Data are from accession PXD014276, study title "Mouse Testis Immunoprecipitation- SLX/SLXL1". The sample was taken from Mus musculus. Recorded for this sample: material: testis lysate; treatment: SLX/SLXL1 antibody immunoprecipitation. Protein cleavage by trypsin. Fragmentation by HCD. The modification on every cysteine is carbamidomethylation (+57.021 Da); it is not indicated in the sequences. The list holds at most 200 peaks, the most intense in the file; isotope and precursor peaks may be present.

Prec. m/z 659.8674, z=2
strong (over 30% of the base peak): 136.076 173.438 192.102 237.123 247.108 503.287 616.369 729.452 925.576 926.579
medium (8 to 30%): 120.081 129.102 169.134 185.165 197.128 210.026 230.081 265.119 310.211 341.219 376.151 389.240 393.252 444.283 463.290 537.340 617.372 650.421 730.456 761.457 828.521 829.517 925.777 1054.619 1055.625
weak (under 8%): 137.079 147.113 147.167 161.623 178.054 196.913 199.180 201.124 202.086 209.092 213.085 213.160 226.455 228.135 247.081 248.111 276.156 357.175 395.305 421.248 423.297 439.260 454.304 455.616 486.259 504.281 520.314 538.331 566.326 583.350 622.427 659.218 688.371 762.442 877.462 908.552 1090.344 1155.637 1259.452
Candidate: YTEPVILNLEK (confidence 0.99)
Calculated mass: 1317.7180 Da; Mass error: +1.7 ppm; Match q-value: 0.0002; Source protein: Dynein axonemal heavy chain 8 (Dnah8, Q91XQ0); Measured neutral mass: 1317.720 Da; Stretches of unproven order: Y1-T2
Peak assignments: 147.113 (y1), 276.156 (y2), 389.240 (y3), 503.287 (y4), 616.369 (y5), 729.452 (y6), 828.521 (y7), 925.576 (y8), 463.290 (y8^2), 1054.619 (y9), 265.119 (b2), 129.102 (y1-18), 486.259 (y4-17), 908.552 (y8-17), 247.108 (b2-18), 376.151 (b3-18), 237.123 (a2), 169.134 (internal PV-28), 185.165 (internal VI-28), 197.128 (internal PV), 213.160 (internal VI), 228.135 (internal LN), 310.211 (internal PVI), 341.219 (internal ILN), 357.175 (internal NLE), 423.297 (internal PVIL), 439.260 (internal EPVI), 454.304 (internal ILNL), 537.340 (internal PVILN), 650.421 (internal PVILNL), 136.076 (imm Y), 137.079 (imm Y 13C), 248.111 (b2-18 13C), 617.372 (y5 13C), 730.456 (y6 13C), 829.517 (y7 13C), 926.579 (y8 13C), 1055.625 (y9 13C)